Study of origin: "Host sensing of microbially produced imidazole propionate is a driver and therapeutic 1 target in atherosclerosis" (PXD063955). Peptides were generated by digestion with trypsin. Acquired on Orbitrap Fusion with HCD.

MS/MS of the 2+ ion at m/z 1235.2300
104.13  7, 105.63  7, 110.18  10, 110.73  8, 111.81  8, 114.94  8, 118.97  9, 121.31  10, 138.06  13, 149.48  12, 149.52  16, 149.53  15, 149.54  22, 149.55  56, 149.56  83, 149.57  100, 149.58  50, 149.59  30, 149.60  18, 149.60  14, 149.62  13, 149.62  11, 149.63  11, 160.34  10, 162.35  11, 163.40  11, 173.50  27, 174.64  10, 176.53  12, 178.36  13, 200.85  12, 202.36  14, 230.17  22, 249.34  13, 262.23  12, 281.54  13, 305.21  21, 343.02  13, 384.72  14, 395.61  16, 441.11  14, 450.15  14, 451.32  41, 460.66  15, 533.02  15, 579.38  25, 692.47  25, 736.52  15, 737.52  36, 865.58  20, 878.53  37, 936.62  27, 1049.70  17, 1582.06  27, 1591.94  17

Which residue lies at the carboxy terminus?
Lysine, i.e. K.

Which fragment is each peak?
y1 +K[+304.2071] = 451.32; y2 +Q = 579.38; y3 +L = 692.47; y5 +GE = 878.53; b1 +[+304.2071]-K[+304.2071] = 737.52; b3 +GA = 865.58; b4 +A = 936.62; b5 +I = 1049.70; b10 = 1591.94; cleaved tag = 305.21

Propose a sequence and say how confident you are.
[+304.2071]-K[+304.2071]GAAIEALNDGELQK[+304.2071], 99%